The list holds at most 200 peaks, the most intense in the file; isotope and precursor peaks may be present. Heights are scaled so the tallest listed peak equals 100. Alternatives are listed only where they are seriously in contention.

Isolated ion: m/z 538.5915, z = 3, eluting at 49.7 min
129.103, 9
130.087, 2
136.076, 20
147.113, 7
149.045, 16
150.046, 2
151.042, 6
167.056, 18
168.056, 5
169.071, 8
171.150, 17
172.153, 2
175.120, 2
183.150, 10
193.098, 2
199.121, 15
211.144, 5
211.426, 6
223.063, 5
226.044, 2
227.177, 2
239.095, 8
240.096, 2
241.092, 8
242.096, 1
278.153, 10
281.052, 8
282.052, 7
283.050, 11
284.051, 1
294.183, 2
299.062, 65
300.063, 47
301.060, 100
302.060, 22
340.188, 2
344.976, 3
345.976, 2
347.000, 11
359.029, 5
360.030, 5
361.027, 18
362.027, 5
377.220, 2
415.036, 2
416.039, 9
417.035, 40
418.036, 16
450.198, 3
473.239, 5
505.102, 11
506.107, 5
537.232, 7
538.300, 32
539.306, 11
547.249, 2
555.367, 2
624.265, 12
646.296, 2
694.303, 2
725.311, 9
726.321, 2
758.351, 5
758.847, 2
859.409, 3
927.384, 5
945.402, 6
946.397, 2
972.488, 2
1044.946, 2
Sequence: VVEPLMGYTSSGDMK (fairly high, 90%)
PTMs: none; Formula: C69H112N16O24S2; Theoretical neutral mass: 1612.7477 Da; Mass error: +3.1 ppm; Source protein: Oxidoreductase, hypothetical (BruAb1_0738, Q57E22); Residues: 34-48; Taxon: Brucella abortus; Neutral mass: 1612.753 Da; Order taken from the database: V1-M6, G7-Y8, G12-D13
What each peak is:
129.103 → y1-H2O
130.087 → y1-NH3
136.076 → imm Y
147.113 → y1
171.150 → a2
172.153 → a2 isotope
278.153 → y2
450.198 → y4
624.265 → y6
725.311 → y7
726.321 → y7 isotope
927.384 → y9-H2O
945.402 → y9
946.397 → y9 isotope
972.488 → b9-H2O

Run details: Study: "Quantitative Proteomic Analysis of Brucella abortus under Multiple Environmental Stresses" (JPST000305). Derived from Brucella abortus. Experimental condition: strain: 104-M; material: cells. The digestion used trypsin. Mass spectrometer: Q Exactive.